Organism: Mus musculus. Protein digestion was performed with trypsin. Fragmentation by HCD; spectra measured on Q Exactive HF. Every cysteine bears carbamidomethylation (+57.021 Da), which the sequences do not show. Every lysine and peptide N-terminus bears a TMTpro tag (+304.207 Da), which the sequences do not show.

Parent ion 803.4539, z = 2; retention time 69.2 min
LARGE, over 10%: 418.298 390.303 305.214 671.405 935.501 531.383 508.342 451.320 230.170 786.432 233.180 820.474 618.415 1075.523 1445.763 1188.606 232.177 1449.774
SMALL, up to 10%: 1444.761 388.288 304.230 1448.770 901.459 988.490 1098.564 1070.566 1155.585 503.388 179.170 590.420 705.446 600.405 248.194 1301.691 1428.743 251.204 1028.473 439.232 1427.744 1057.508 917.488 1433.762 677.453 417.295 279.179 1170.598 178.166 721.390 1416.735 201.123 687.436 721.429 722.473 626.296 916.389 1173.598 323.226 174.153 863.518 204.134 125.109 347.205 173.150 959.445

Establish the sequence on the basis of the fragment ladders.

The 2+ precursor at m/z 803.4539 corresponds to a neutral mass of 1604.893 Da.

y-ion series, C-terminus onward, starting at 19.018 (water plus a proton):
y1 451.320: +432.302 = K(+304.21)
y2 508.342: +57.022 = G
y3 671.405: +163.063 = Y
y4 786.432: +115.027 = D
y5 901.459: +115.027 = D
y6 988.490: +87.031 = S
y7 1075.523: +87.033 = S
y8 1188.606: +113.083 = L/I
Last y -> MH+ (whole peptide): 417.29 = L/I with the terminal +304.21

Beginning at a proton (1.007), read the b ions from the N-terminus:
b1 418.298: +417.291 = L/I with the terminal +304.21
b2 531.383: +113.085 = L/I
b3 618.415: +87.032 = S
b4 705.446: +87.031 = S
b5 820.474: +115.028 = D
b6 935.501: +115.027 = D
b7 1098.564: +163.063 = Y
b8 1155.585: +57.021 = G
What remains between the final b ion and the whole peptide (MH+, less water)? 432.30 = K(+304.21)

The peptide in the match is ILSSDDYGK, at 1604.891 Da by calculation. The masses do not tell L from I, so that choice is not read from the ladders.

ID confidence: secure, 99%
Interpreted peaks: 201.123 internal LS, 305.214 cleaved tag, 390.303 a1, 418.298 b1, 451.320 y1, 503.388 a2, 508.342 y2, 531.383 b2, 590.420 a3, 600.405 b3-H2O, 618.415 b3, 671.405 y3, 677.453 a4, 687.436 b4-H2O, 705.446 b4, 786.432 y4, 820.474 b5, 901.459 y5, 917.488 b6-H2O, 935.501 b6, 988.490 y6, 1057.508 y7-H2O, 1070.566 a7, 1075.523 y7, 1098.564 b7, 1155.585 b8, 1170.598 y8-H2O, 1188.606 y8